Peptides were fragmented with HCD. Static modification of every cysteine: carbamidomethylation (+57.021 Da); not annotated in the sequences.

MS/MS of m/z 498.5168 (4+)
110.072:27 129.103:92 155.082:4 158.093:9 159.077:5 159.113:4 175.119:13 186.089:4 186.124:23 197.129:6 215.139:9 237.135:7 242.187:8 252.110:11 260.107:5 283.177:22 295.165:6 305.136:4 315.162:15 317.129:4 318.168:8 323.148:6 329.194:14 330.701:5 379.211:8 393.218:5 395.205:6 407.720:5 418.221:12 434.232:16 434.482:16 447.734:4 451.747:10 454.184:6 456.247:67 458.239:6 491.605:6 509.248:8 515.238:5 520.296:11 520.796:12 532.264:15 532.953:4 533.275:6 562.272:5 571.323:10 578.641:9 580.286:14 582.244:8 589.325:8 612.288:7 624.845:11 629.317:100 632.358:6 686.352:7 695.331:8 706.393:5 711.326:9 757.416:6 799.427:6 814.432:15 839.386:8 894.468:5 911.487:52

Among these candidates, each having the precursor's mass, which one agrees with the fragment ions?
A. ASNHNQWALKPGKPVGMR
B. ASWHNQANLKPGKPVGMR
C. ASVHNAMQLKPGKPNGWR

Answer: C
Matching b and y ions: 2 for A, 2 for B and 21 for C.

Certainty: 0.99
Ion assignments:
y5	629.317
y8(2+)	456.247
y8	911.487
immonium H	110.072
internal GK	186.124
internal KPG	283.177
y15(4+)	434.232
y15(4+) isotope	434.482
y4	532.264
y5(2+)	315.162
y7	814.432
b6	580.286
y1	175.119
y3	418.221
y9(2+) isotope	520.796
internal HN	252.110
y9(2+)	520.296
b7	711.326
y15(3+)	578.641
y1-17	158.093
b5	509.248
b8	839.386
internal LK	242.187
y6(2+)	379.211
internal VH	237.135
y5-17	612.288
y11-17(2+)	632.358
internal HNA	323.148
b4	395.205
y6	757.416
b2	159.077
internal MQ	260.107
y7(2+)	407.720
y12(2+)	706.393
b6-18	562.272
y8-17	894.468
y4-17	515.238
internal PG	155.082
y14(3+)	532.953
internal NA	186.089
y8-17(2+)	447.734
internal NAM	317.129